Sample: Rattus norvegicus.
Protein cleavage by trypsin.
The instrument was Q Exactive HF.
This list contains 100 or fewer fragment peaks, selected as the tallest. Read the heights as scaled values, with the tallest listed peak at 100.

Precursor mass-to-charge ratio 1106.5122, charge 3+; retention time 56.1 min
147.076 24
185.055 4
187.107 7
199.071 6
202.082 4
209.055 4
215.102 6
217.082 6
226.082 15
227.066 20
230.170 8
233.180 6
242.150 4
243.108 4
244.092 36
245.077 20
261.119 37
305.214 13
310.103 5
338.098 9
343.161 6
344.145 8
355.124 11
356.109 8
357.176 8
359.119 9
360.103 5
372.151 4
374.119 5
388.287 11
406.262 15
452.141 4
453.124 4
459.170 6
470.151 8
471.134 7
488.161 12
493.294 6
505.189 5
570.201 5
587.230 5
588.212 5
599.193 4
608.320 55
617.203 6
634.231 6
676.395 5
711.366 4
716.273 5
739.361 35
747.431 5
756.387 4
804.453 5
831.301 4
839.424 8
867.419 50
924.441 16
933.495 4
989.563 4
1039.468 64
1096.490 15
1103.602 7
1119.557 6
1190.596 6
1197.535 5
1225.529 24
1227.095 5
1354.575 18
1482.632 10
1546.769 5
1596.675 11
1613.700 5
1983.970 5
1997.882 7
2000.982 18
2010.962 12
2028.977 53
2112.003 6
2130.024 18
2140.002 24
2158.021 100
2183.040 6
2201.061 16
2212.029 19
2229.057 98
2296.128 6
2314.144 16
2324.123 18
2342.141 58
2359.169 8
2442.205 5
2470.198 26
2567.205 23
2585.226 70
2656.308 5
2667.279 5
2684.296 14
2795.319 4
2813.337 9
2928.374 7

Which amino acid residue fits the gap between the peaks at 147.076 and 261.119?
The distance between the peaks is 114.043, which fits the residue mass of asparagine (N), 114.043.

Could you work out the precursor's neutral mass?
Mass (neutral) 3316.515 Da, computed as (m/z − 1.00728) × 3.

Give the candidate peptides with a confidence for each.
[TMTpro]-TSDMQGDGEEQNK[TMTpro]EALQDVEDENQ
Posterior probability: 0.99

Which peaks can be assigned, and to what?
y1 = 147.076 | y2 = 261.119 | y4 = 505.189 | y5 = 634.231 | y18++ = 1197.535 | b1 = 406.262 | b2 = 493.294 | b3 = 608.320 | b4 = 739.361 | b5 = 867.419 | b6 = 924.441 | b7 = 1039.468 | b8 = 1096.490 | b9 = 1225.529 | b10 = 1354.575 | b11 = 1482.632 | b12 = 1596.675 | b13 = 2028.977 | b14 = 2158.021 | b15 = 2229.057 | b16 = 2342.141 | b17 = 2470.198 | b18 = 2585.226 | b19 = 2684.296 | b20 = 2813.337 | b21 = 2928.374 | y2-H2O = 243.108 | y2-NH3 = 244.092 | y3-H2O = 372.151 | y4-NH3 = 488.161 | y5-NH3 = 617.203 | y6-NH3 = 716.273 | y7-NH3 = 831.301 | b13-H2O = 2010.962 | b14-H2O = 2140.002 | b15-NH3 = 2212.029 | b16-H2O = 2324.123 | b17-NH3++ = 1227.095 | b18-H2O = 2567.205 | b19-NH3 = 2667.279 | b20-H2O = 2795.319 | a4 = 711.366 | a5 = 839.424 | a13 = 2000.982 | a14 = 2130.024 | a15 = 2201.061 | a16 = 2314.144 | a17 = 2442.205 | a19 = 2656.308 | internal-DV-CO = 187.107 | internal-DV = 215.102 | internal-ED-CO = 217.082 | internal-ED-H2O = 227.066 | internal-LQ = 242.150 | internal-ED = 245.077 | internal-QDV = 343.161 | internal-DVE = 344.145 | internal-EDE-H2O = 356.109 | internal-LQD = 357.176 | internal-DEN = 359.119 | internal-EDE = 374.119 | internal-DVED = 459.170 | internal-NK[TMTpro]E = 676.395 | internal-NK[TMTpro]EA = 747.431 | internal-EQNK[TMTpro] = 804.453 | tag ion = 305.214

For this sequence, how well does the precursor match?
That is an error of +0.4 ppm, since the calculated m/z is 1106.5118.

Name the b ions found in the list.
b1, b2, b3, b4, b5, b6, b7, b8, b9, b10, b11, b12, b13, b14, b15, b16, b17, b18, b19, b20 and b21.

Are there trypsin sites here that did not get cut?
1 (after K13).

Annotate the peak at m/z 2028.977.
The signal at m/z 2028.977 corresponds to b13, namely the first 13 residues (TSDMQGDGEEQNK), charge 1+.